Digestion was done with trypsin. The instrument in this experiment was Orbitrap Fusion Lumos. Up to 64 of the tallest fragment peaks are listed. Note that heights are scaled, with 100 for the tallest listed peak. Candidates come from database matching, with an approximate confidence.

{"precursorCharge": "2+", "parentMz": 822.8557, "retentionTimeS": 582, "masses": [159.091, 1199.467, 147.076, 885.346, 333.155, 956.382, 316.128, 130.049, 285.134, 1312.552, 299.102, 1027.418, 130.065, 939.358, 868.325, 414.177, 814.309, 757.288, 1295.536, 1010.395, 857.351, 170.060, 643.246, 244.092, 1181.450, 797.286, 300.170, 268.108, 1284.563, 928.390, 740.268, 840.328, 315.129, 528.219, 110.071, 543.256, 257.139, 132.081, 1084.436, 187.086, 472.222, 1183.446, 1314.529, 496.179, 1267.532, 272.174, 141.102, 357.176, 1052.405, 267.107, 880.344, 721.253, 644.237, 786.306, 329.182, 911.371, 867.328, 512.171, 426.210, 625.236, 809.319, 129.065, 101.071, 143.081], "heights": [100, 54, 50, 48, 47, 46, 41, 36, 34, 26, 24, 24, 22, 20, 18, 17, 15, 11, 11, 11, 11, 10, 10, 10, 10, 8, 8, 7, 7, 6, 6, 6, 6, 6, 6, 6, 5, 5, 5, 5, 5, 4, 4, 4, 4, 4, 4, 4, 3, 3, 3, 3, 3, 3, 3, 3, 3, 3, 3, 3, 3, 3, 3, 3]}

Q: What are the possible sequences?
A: FHENDNGAAAGDLWQ (0.99)

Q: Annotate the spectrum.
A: 101.07 imm. Q, 110.07 imm. H, 129.07 y1-H2O, 130.05 y1-NH3, 143.08 internal AA, 147.08 y1, 159.09 imm. W, 244.09 internal EN, 257.14 a2, 267.11 internal HE, 272.17 internal LW-CO, 285.13 b2, 300.17 internal LW, 315.13 internal AAGD, 316.13 y2-NH3, 333.16 y2, 357.18 internal AGDL, 414.18 b3, 496.18 internal HEND, 528.22 b4, 543.26 y4-H2O, 625.24 b5-H2O, 643.25 b5, 740.27 b6-NH3, 757.29 b6, 797.29 b7-NH3, 814.31 b7, 857.35 a8, 867.33 b8-H2O, 868.33 b8-NH3, 885.35 b8, 928.39 a9, 939.36 b9-NH3, 956.38 b9, 1010.40 b10-NH3, 1027.42 b10, 1084.44 b11, 1181.45 b12-H2O, 1199.47 b12, 1284.56 a13, 1295.54 b13-NH3, 1312.55 b13